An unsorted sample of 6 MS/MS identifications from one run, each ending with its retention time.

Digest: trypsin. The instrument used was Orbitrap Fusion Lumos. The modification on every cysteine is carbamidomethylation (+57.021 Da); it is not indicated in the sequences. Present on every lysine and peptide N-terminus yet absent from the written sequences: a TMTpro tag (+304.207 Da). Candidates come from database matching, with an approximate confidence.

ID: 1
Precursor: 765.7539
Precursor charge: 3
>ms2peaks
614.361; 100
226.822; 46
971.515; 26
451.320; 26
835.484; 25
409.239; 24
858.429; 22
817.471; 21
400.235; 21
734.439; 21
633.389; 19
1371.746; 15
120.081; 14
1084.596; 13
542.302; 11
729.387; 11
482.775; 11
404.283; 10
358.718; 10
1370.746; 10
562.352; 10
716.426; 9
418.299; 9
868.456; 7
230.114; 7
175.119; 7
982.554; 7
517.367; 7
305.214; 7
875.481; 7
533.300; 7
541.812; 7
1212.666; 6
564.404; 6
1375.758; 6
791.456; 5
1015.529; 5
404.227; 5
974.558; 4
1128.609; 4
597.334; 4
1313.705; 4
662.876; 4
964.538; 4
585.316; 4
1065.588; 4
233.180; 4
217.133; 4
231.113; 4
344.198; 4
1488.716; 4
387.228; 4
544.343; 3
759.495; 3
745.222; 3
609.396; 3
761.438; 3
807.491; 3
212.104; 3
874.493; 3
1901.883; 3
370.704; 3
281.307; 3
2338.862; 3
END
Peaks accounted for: 175.119 is y1 | 404.227 is y3 | 614.361 is y5 | 729.387 is y6 | 858.429 is y7 | 971.515 is y8 | 1084.596 is y9 | 1212.666 is y10 | 1313.705 is y11 | 418.299 is b1 | 562.352 is b3 | 633.389 is b4 | 734.439 is b5 | 835.484 is b6 | 982.554 is b7 | 597.334 is y5-NH3 | 544.343 is b3-H2O | 716.426 is b5-H2O | 817.471 is b6-H2O | 964.538 is b7-H2O | 1065.588 is b8-H2O | 807.491 is a6 | 212.104 is int. TQ-H2O | 230.114 is int. TQ | 120.081 is imm. F | 305.214 is whole tag
Top candidate: IGSATTFTQLIEDPITQR, 99%
tR = 87.0 min

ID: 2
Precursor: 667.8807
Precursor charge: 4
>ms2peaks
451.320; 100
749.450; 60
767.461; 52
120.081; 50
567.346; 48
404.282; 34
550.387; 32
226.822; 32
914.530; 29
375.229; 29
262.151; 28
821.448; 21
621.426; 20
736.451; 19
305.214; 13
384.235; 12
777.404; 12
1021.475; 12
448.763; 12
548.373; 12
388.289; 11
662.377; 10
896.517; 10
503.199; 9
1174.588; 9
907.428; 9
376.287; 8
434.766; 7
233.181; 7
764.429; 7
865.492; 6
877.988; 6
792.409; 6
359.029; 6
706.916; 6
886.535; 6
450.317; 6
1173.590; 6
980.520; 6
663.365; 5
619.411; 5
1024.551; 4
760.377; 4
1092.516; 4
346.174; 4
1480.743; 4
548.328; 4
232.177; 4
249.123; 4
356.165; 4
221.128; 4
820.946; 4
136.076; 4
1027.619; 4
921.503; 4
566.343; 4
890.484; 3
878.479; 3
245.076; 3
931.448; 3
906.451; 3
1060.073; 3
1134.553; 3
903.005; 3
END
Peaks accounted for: 451.320 is y1 | 550.387 is y2 | 621.426 is y3 | 736.451 is y4 | 865.492 is y5 | 980.520 is y6 | 706.916 is y7²⁺ | 764.429 is y8²⁺ | 821.448 is y9²⁺ | 877.988 is y10²⁺ | 404.282 is b1 | 567.346 is b2 | 767.461 is b4 | 914.530 is b5 | 1027.619 is b6 | 1024.551 is b12²⁺ | 1060.073 is b13²⁺ | 749.450 is b4-H2O | 896.517 is b5-H2O | 376.287 is a1 | 886.535 is a5 | 221.128 is int. TF-CO | 245.076 is int. DE | 249.123 is int. TF | 662.377 is int. NDK | 663.365 is int. DKD | 777.404 is int. NDKD | 792.409 is int. DKDE | 120.081 is imm. F | 136.076 is imm. Y | 305.214 is whole tag
Top candidate: VYVTFLNDKDEDAVK, 99%
tR = 78.7 min

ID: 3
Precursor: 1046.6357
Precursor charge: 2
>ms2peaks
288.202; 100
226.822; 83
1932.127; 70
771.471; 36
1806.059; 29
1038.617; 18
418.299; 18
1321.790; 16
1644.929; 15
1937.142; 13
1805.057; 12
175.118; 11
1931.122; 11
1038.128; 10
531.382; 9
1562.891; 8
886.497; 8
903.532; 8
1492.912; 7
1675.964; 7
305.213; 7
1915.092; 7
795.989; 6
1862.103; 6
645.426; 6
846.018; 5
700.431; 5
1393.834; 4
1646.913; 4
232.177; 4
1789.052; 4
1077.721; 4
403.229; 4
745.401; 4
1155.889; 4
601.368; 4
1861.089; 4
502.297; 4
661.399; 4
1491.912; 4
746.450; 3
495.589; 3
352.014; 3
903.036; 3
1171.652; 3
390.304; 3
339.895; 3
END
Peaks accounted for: 175.118 is y1 | 288.202 is y2 | 403.229 is y3 | 502.297 is y4 | 601.368 is y5 | 700.431 is y6 | 771.471 is y7 | 886.497 is y8 | 418.299 is b1 | 531.382 is b2 | 645.426 is b3 | 1077.721 is b4 | 1321.790 is b6 | 661.399 is b6²⁺ | 1491.912 is b8 | 746.450 is b8²⁺ | 795.989 is b9²⁺ | 1805.057 is b11 | 903.036 is b11²⁺ | 390.304 is a1 | 1038.128 is prec-NH3²⁺ | 305.213 is whole tag
Top candidate: LINKEDAVVVDLR, 99%
tR = 74.2 min

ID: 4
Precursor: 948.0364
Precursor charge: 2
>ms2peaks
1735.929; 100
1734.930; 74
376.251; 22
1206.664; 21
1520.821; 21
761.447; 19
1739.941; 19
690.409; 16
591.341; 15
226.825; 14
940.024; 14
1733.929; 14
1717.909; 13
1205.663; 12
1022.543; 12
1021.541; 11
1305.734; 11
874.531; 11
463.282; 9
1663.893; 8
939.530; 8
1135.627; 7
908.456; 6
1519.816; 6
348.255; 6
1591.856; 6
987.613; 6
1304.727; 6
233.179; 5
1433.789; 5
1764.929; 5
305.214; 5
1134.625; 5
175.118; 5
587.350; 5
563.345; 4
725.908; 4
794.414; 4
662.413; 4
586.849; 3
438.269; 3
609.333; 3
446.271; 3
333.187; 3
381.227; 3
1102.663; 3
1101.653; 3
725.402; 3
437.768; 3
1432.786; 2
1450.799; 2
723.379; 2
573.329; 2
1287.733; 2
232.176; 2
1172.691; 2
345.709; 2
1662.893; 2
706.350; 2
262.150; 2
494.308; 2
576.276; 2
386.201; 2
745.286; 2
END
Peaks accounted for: 175.118 is y1 | 262.150 is y2 | 333.187 is y3 | 446.271 is y4 | 609.333 is y5 | 723.379 is y6 | 794.414 is y7 | 908.456 is y8 | 1021.541 is y9 | 1134.625 is y10 | 1205.663 is y11 | 1304.727 is y12 | 1432.786 is y13 | 1519.816 is y14 | 376.251 is b1 | 463.282 is b2 | 591.341 is b3 | 690.409 is b4 | 761.447 is b5 | 874.531 is b6 | 987.613 is b7 | 1101.653 is b8 | 1172.691 is b9 | 706.350 is y6-NH3 | 573.329 is b3-H2O | 348.255 is a1 | 563.345 is a3 | 662.413 is a4 | 939.530 is prec-NH3²⁺ | 386.201 is int. SQVA | 305.214 is whole tag | 940.024 is prec-NH3²⁺ isotope | 1022.543 is y9 isotope | 1102.663 is b8 isotope
Top candidate: ASQVAILNANYIASR, 99%
tR = 69.9 min

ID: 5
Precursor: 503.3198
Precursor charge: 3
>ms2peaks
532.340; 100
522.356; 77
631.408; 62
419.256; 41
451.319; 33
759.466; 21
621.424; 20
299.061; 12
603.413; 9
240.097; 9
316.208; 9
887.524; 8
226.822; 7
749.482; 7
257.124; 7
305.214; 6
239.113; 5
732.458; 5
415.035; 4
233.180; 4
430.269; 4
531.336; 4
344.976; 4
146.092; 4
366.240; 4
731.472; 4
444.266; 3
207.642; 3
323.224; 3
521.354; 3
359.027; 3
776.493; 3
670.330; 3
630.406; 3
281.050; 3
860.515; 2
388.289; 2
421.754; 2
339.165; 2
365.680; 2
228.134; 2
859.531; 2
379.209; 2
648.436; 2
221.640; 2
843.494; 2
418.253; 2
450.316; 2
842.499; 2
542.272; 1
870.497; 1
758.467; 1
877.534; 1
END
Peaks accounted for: 451.319 is y1 | 522.356 is y2 | 621.424 is y3 | 749.482 is y4 | 877.534 is y5 | 419.256 is b1 | 532.340 is b2 | 631.408 is b3 | 759.466 is b4 | 887.524 is b5 | 731.472 is y4-H2O | 732.458 is y4-NH3 | 860.515 is y5-NH3 | 870.497 is b5-NH3 | 603.413 is a3 | 859.531 is a5 | 228.134 is int. VQ | 257.124 is int. QQ | 305.214 is whole tag
Top candidate: NLVQQVAK, 99%
tR = 57.9 min

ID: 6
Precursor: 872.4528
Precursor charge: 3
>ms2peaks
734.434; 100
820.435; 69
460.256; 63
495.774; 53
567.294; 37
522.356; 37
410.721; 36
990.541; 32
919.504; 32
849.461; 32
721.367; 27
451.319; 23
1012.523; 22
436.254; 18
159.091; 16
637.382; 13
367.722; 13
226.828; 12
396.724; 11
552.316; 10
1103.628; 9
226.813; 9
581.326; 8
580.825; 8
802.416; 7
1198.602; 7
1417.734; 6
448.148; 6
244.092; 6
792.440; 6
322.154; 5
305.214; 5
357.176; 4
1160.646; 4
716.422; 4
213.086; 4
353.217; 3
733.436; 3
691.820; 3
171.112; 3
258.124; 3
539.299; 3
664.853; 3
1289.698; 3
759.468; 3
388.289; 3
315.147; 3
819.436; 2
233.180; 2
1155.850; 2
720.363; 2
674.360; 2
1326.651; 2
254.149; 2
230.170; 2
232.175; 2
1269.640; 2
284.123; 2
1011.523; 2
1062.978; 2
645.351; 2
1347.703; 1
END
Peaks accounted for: 451.319 is y1 | 522.356 is y2 | 637.382 is y3 | 734.434 is y4 | 367.722 is y4²⁺ | 849.461 is y5 | 1012.523 is y6 | 1198.602 is y7 | 1269.640 is y8 | 1326.651 is y9 | 436.254 is b1 | 567.294 is b2 | 721.367 is b4 | 820.435 is b5 | 919.504 is b6 | 990.541 is b7 | 1103.628 is b8 | 1160.646 is b9 | 1289.698 is b10 | 1417.734 is b12 | 716.422 is y4-H2O | 539.299 is a2 | 792.440 is a5 | 171.112 is int. VA | 213.086 is int. DP | 244.092 is int. GEG | 254.149 is int. PGV | 258.124 is int. AW | 284.123 is int. PDA | 315.147 is int. GAW | 353.217 is int. PGVV | 357.176 is int. LGEG | 159.091 is imm. W | 305.214 is whole tag
Top candidate: MMPGVVALGEGAWYDPDAK, 99%
tR = 88.0 min